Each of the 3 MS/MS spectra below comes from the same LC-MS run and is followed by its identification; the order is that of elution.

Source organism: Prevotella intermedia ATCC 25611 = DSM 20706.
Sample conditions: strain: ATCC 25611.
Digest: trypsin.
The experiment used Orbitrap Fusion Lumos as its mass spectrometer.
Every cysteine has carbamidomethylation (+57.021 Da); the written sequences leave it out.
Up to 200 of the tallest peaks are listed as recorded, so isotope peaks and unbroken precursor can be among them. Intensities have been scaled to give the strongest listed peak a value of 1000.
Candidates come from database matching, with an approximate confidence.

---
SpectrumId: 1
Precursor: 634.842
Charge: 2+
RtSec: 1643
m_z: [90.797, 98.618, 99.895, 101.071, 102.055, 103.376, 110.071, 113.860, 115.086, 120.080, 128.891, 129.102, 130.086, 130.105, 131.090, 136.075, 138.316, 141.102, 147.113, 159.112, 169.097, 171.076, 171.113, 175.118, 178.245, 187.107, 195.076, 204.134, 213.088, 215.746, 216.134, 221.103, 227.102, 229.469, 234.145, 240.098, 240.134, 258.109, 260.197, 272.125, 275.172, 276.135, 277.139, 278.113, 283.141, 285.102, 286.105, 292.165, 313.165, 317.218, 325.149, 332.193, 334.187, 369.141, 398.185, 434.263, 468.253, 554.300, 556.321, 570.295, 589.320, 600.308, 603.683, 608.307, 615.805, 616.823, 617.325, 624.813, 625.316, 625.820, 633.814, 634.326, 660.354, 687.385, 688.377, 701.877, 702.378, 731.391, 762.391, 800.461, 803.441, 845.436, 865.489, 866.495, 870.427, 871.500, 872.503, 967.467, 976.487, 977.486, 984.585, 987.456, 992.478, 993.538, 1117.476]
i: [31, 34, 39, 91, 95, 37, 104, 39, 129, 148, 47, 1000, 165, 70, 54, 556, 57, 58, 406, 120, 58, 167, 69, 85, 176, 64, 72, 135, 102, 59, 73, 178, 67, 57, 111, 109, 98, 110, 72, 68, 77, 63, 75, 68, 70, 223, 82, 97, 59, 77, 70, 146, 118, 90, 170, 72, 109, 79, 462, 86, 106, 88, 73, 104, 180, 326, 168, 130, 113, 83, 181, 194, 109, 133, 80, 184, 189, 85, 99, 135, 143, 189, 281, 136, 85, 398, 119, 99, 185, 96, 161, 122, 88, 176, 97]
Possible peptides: {"M(ox)HIAIAGNIGAGK": "99%"}
Assigned peaks:
mz,ion
110.07,immonium H
129.10,y1-H2O
130.09,y1-NH3
130.11,y1-H2O 13C
147.11,y1
187.11,y2-NH3
204.13,y2
221.10,b2-CH4SO
275.17,y3
285.10,b2
286.11,b2 13C
332.19,y4
334.19,b3-CH4SO
398.19,b3
687.39,y8
800.46,y9
871.50,y10
872.50,y10 13C
984.59,y11
Another precursor seems to contribute: YNM(ox)NAAEEALK, 2+, precursor 635.29. Ions: y2 260.20, b2 278.11, y5 589.32, y6 660.35, y7 731.39, y8 845.44, y9 992.48

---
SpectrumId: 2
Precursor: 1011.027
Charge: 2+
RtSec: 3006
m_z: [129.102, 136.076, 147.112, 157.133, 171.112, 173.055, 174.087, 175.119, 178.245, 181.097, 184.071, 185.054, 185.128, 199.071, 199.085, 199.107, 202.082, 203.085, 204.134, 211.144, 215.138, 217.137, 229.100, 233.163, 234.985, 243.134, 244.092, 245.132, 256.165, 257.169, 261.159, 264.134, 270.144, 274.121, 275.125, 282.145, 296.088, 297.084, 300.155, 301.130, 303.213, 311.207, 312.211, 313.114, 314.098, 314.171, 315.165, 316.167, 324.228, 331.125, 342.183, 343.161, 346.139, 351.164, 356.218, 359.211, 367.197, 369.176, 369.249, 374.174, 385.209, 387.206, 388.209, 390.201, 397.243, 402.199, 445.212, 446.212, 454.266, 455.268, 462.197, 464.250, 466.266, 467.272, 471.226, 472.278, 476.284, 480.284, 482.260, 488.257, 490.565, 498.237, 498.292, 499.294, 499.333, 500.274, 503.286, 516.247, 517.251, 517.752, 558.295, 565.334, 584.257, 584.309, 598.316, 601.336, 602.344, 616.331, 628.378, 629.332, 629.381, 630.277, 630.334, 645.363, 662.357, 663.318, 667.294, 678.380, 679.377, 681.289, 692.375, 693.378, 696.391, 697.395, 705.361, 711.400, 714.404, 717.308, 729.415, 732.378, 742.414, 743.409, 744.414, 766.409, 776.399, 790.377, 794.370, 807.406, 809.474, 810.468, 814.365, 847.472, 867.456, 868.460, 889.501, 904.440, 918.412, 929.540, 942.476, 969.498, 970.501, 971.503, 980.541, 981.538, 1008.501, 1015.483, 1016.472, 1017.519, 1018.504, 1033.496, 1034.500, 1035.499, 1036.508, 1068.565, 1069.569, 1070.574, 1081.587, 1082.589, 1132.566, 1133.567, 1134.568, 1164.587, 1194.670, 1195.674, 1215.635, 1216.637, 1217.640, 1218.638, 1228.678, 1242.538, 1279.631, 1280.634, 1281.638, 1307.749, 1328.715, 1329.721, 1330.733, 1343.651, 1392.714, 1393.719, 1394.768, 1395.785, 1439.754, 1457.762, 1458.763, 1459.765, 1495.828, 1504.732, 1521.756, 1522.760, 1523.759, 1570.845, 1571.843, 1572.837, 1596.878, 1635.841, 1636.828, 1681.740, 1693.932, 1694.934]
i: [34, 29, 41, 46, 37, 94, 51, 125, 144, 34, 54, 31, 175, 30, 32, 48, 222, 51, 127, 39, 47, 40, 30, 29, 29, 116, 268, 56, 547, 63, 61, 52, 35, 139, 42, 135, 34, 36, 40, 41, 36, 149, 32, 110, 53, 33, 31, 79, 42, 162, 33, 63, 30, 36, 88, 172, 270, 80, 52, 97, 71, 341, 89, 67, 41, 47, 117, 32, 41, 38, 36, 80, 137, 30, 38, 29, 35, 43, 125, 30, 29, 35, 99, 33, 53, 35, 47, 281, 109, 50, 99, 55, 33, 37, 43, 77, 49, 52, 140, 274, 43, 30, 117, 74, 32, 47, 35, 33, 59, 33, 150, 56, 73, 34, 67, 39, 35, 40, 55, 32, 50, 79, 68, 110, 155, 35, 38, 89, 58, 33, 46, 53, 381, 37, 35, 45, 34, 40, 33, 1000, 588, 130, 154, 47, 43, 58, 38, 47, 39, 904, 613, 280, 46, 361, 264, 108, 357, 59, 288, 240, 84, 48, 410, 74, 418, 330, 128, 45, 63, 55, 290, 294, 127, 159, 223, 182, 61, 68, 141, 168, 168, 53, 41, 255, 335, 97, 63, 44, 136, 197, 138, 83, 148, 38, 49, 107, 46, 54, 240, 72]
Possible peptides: {"IAAMIELFVPEDELM(ox)KR": "99%"}
Assigned peaks:
mz,ion
157.13,a2
175.12,y1
185.13,b2
256.17,b3
257.17,b3 13C
274.12,internal-AAM
275.13,internal-AAM 13C
303.21,y2
316.17,internal-AMI
356.22,internal-IEL
359.21,a4
374.17,internal-MIE
387.21,b4
388.21,b4 13C
390.20,internal-ELF
445.21,internal-AMIE
446.21,internal-AMIE 13C
499.33,y4-CH4SO
503.29,internal-IELF
584.26,internal-PEDEL
601.34,a6
602.34,a6 13C
628.38,y5-CH4SO
629.33,b6
629.38,y5-CH4SO 13C
630.33,b6 13C
692.38,y5
693.38,y5 13C
742.41,b7
790.38,y6-NH3
807.41,y6
969.50,y8-CH4SO
970.50,y8-CH4SO 13C
971.50,y8-CH4SO 13C2
1015.48,y8-H2O
1016.47,y8-NH3
1033.50,y8
1034.50,y8 13C
1035.50,y8 13C2
1036.51,y8 13C3
1068.57,y9-CH4SO
1069.57,y9-CH4SO 13C
1070.57,y9-CH4SO 13C2
1132.57,y9
1133.57,y9 13C
1134.57,y9 13C2
1215.64,y10-CH4SO
1216.64,y10-CH4SO 13C
1217.64,y10-CH4SO 13C2
1218.64,y10-CH4SO 13C3
1279.63,y10
1280.63,y10 13C
1281.64,y10 13C2
1328.72,y11-CH4SO
1329.72,y11-CH4SO 13C
1330.73,y11-CH4SO 13C2
1392.71,y11
1393.72,y11 13C
1457.76,y12-CH4SO
1458.76,y12-CH4SO 13C
1459.77,y12-CH4SO 13C2
1504.73,y12-NH3
1521.76,y12
1522.76,y12 13C
1523.76,y12 13C2
1570.85,y13-CH4SO
1571.84,y13-CH4SO 13C
1572.84,y13-CH4SO 13C2

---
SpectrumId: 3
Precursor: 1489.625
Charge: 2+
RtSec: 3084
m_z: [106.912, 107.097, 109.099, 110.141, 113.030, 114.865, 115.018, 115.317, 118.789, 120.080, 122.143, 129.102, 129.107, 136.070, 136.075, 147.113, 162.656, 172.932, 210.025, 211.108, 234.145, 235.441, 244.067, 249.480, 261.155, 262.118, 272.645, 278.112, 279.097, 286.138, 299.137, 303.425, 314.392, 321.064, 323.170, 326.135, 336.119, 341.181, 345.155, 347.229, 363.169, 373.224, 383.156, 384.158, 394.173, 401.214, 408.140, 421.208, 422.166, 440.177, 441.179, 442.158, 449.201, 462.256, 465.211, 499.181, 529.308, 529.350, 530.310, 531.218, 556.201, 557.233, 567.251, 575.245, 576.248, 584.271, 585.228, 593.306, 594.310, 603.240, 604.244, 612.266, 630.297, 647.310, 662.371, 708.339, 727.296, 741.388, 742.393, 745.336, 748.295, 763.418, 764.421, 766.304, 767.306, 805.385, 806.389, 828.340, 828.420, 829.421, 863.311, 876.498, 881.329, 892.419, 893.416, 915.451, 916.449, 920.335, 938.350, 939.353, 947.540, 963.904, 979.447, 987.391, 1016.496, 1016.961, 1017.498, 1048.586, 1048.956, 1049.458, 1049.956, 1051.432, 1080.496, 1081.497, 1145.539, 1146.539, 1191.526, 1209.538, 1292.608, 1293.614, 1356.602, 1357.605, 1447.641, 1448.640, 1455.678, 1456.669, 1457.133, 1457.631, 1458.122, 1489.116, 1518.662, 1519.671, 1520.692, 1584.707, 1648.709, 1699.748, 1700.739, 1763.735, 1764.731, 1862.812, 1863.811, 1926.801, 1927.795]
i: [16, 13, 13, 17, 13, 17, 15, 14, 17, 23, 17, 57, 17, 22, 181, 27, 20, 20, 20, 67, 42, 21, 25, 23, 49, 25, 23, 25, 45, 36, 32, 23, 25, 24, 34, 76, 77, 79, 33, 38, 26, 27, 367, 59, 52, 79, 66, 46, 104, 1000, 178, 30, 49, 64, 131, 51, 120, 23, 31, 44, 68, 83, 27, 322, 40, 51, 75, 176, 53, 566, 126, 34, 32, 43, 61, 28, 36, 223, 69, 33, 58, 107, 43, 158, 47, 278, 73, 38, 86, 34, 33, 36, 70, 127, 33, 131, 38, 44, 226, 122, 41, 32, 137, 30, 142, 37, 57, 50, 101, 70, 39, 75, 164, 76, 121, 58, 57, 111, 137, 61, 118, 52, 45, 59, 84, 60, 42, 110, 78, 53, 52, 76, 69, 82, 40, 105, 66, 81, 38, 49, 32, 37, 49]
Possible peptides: {"INDGGYYDGLYDEFFETSSPDKGM(ox)NK": "90%"}
Assigned peaks:
mz,ion
120.08,immonium F
129.10,y1-H2O
136.08,immonium Y
147.11,y1
211.11,b2-NH3
261.16,y2
278.11,internal-GGY
279.10,internal-YD
286.14,internal-DGL
326.14,b3-NH3
336.12,internal-YDG
341.18,internal-PDK
383.16,b4-NH3
384.16,internal-GYY
401.21,y4-CH4SO
408.14,internal-YDE
440.18,b5-NH3
441.18,internal-GGYY
442.16,internal-YYD
449.20,internal-YDGL
465.21,y4
499.18,internal-GYYD
529.31,y5-CH4SO
530.31,y5-CH4SO 13C
593.31,y5
594.31,y5 13C
603.24,b6-NH3
604.24,b6-NH3 13C
708.34,y6
741.39,y7-CH4SO
742.39,y7-CH4SO 13C
766.30,b7-NH3
767.31,b7-NH3 13C
805.39,y7
806.39,y7 13C
828.42,y8-CH4SO
829.42,y8-CH4SO 13C
881.33,b8-NH3
892.42,y8
893.42,y8 13C
915.45,y9-CH4SO
916.45,y9-CH4SO 13C
938.35,b9-NH3
939.35,b9-NH3 13C
979.45,y9
1016.50,y10-CH4SO
1017.50,y10-CH4SO 13C
1051.43,b10-NH3
1080.50,y10
1081.50,y10 13C
1145.54,y11-CH4SO
1146.54,y11-CH4SO 13C
1191.53,y11-H2O
1209.54,y11
1292.61,y12-CH4SO
1293.61,y12-CH4SO 13C
1356.60,y12
1357.61,y12 13C
1457.63,parent-CH4SO^2
1458.12,parent-CH4SO^2 13C